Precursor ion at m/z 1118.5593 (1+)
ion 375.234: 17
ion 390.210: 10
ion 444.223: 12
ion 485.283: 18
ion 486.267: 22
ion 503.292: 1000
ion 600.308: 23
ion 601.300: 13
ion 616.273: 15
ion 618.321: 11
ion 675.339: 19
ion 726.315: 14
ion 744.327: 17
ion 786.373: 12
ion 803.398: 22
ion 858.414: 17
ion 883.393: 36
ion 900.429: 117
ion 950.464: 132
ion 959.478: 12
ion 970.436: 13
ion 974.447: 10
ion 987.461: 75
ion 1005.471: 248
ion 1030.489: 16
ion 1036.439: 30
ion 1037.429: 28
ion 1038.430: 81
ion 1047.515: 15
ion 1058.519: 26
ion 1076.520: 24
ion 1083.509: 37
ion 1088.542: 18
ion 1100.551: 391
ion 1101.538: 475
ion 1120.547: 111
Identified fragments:
y3 +RSL: 375.234
y4 +Q: 503.292
y5 +D: 618.321
y6 +G: 675.339
y7 +Q: 803.398
y8 +F: 950.464
y9 +P: 1047.515
b4: 444.223
b6 +GD: 616.273
b7 +Q: 744.327
b8 +R: 900.429
b9 +S: 987.461
y4-H2O: 485.283
y5-H2O: 600.308
y7-NH3: 786.373
y9-NH3: 1030.489
b7-H2O: 726.315
b8-NH3: 883.393
b9-NH3: 970.436
parent-H2O: 1100.551
parent-NH3: 1101.538
Proposed peptides: {"APFQGDQRSL": "confident, 99%"}
Modified residues: none; Molecular formula: C48H75N15O16; Monoisotopic mass: 1117.5516 Da; Error: +0.4 ppm; Explained intensity: 78%; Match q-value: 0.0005; From protein: Interferon regulatory factor 9 (IRF9, Q00978); Protein positions: 199-208

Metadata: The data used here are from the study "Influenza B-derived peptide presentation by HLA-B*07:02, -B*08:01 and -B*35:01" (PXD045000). Sample from Homo sapiens. Recorded for this sample: strain: C1R.B*07:02; material: B-lymphoblastoid cells; genotype: transfected with HLA-B*07:02; treatment: uninfected; extract: HLA class I peptides immunopurified with W6/32 antibody; fraction: pool 2. A protease was not used on the sample before the peptides were measured. The peptides were measured on Q Exactive.